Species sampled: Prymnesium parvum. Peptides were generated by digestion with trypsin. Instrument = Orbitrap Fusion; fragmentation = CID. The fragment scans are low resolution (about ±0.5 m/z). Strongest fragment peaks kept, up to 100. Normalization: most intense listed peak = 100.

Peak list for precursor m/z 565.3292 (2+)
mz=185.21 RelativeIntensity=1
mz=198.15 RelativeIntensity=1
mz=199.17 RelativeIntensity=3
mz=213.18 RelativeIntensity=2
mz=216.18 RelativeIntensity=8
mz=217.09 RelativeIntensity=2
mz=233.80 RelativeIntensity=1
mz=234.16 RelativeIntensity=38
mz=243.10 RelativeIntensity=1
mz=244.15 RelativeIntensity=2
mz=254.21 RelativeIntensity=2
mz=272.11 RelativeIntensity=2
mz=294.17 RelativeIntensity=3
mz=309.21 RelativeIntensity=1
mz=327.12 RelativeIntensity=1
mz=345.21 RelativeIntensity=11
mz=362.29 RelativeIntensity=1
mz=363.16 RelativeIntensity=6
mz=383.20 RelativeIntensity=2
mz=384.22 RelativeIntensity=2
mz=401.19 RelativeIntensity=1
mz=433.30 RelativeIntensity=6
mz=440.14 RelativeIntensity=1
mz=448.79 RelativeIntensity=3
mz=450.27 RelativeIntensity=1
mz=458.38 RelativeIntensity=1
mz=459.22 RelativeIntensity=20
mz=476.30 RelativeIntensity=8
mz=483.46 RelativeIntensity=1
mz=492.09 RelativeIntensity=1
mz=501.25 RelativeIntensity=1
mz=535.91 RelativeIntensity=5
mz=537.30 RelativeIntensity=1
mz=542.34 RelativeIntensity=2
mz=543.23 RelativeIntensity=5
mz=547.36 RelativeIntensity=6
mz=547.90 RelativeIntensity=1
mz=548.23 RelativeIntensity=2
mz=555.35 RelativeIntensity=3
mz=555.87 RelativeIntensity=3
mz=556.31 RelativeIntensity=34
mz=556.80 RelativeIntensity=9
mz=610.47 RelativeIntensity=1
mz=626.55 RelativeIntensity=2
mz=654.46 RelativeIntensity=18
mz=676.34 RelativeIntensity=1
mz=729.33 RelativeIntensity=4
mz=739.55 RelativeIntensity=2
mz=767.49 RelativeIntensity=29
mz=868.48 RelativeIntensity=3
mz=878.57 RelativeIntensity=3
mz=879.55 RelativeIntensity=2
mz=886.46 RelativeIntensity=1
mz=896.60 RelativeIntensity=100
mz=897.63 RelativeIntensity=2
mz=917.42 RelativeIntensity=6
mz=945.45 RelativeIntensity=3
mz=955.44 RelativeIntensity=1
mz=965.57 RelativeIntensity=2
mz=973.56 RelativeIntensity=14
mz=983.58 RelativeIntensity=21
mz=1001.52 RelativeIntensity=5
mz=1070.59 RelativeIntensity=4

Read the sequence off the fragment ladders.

The uncharged mass of the precursor at m/z 565.3292 (2+) is 1128.644 Da.

For the y series, read from the C-terminus and start from water plus a proton (19.018):
y2 234.16: +215.14 = possibly K/Q + S, or N + T
y3 363.16: +129.00 = E
y4 476.30: +113.14 = L/I
y 973.56: +497.26 = an unresolved gap
Mass difference, last y ion to MH+: 156.09 = R

The b ladder begins at 1.007 (a proton) and is read from the N-terminus:
b 555.35: +554.34 = an unresolved gap
b 654.46: +99.11 = V
b 767.49: +113.03 = L/I
b 896.60: +129.11 = E
b 983.58: +86.98 = S
Last b -> MH+ - H2O (whole peptide): 128.06 = K/Q

From b 555.35, y 973.56 and the neutral mass: 398.25 = an unresolved gap

From these steps alone: R<gap 398.25>VLES(K/Q). L is written for L/I.

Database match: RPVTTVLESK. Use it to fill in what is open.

398.25: PVTT, 398.217 by calculation
Whole peptide: calculated 1128.650 Da, measured 1128.644.

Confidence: confident
Identified fragments:
mz,ion
234.16,y2
363.16,y3
476.30,y4
973.56,y9
555.35,b5
654.46,b6
767.49,b7
896.60,b8
448.79,b8(2+)
983.58,b9
216.18,y2-H2O
345.21,y3-H2O
459.22,y4-NH3
878.57,b8-H2O
965.57,b9-H2O
739.55,a7
868.48,a8
556.31,precursor-H2O(2+)
897.63,b8 13C